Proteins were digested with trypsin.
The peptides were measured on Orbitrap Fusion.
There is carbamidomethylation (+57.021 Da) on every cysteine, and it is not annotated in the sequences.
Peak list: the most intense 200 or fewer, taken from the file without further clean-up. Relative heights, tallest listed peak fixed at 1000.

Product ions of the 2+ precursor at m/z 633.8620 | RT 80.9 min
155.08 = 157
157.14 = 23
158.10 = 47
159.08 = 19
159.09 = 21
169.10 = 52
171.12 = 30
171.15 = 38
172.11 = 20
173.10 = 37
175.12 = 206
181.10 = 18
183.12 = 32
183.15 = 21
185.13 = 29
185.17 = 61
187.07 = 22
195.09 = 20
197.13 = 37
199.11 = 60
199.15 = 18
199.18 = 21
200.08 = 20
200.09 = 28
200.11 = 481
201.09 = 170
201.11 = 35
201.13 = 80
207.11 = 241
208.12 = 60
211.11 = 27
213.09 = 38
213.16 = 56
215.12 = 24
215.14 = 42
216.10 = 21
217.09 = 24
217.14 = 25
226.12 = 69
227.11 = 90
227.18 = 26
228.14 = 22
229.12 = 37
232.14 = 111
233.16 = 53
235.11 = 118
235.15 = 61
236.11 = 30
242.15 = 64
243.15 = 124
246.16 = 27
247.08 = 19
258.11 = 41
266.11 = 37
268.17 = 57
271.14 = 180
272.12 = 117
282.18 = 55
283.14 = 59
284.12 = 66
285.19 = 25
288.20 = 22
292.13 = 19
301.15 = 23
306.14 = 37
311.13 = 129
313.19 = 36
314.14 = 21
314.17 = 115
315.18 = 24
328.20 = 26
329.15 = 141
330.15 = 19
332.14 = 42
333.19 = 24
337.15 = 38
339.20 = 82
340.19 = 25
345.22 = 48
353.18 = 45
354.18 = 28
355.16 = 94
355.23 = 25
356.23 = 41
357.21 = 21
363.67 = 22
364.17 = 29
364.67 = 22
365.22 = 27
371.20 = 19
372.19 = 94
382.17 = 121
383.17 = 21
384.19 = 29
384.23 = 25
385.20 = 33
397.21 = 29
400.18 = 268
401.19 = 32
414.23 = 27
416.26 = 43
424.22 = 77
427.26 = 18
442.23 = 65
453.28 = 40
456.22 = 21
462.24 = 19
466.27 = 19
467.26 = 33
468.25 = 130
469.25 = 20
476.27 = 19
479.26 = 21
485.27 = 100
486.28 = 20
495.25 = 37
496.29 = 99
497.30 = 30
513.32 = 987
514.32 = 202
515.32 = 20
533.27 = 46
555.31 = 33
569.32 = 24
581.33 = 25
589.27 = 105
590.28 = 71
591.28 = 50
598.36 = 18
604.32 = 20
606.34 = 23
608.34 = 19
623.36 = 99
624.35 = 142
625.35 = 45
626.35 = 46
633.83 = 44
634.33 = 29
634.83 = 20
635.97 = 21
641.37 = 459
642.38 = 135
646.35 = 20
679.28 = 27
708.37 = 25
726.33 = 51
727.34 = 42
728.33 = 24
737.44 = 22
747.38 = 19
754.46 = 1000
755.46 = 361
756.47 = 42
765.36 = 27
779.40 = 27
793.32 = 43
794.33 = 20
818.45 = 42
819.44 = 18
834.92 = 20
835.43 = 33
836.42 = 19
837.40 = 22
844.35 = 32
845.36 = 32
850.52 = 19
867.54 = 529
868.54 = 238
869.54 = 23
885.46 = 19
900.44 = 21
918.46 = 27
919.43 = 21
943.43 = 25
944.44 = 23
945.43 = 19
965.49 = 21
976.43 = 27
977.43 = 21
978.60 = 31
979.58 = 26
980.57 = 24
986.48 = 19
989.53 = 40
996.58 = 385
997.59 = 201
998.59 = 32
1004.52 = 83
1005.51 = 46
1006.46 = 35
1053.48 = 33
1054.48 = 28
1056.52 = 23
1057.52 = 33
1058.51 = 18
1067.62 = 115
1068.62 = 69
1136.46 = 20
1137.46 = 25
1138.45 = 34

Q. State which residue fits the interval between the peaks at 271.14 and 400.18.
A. For a gap of 129.04, the match is glutamate (E), with residue mass 129.04.

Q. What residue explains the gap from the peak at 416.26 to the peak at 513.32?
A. Observed difference: 97.06. Matching residue: proline (P). Residue mass: 97.05.

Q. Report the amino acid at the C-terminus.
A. R (arginine).

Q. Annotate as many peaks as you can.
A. 232.14 = y2+ +GR; 345.22 = y3+ +L; 416.26 = y4+ +A; 513.32 = y5+ +P; 641.37 = y6+ +Q; 754.46 = y7+ +L; 867.54 = y8+ +I; 996.58 = y9+ +E; 1067.62 = y10+ +A; 271.14 = b4+; 400.18 = b5+ +E; 626.35 = b7+ +IL; 328.20 = y3-NH3+; 496.29 = y5-NH3+; 624.35 = y6-NH3+; 850.52 = y8-NH3+; 382.17 = b5-H2O+; 495.25 = b6-H2O+; 608.34 = b7-H2O+; 243.15 = a4+; 372.19 = a5+; 598.36 = a7+; 226.12 = internal QP; 227.18 = internal IL; 242.15 = internal LQ; 272.12 = internal AAE; 282.18 = internal PAL; 314.17 = internal AEI; 329.15 = internal GAAE; 339.20 = internal LQP; 385.20 = internal AAEI; 315.18 = internal AEI 13C; 330.15 = internal GAAE 13C; 383.17 = b5-H2O+ 13C; 401.19 = b5+ 13C; 514.32 = y5+ 13C; 515.32 = y5+ 13C2; 625.35 = y6-NH3+ 13C; 642.38 = y6+ 13C; 755.46 = y7+ 13C; 756.47 = y7+ 13C2; 868.54 = y8+ 13C; 869.54 = y8+ 13C2; 997.59 = y9+ 13C; 998.59 = y9+ 13C2; 1068.62 = y10+ 13C

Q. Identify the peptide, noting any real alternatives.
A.
1) AGAAEILQPALGR 0.99

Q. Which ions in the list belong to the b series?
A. b4, b5 and b7.

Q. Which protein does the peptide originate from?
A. Mandelate racemase/muconate lactonizing enzyme family protein (SPOA0428, Q5LKF3, Ruegeria pomeroyi), residues 274 to 286.

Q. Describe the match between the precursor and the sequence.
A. Computed m/z 633.8619, giving +0.2 ppm error.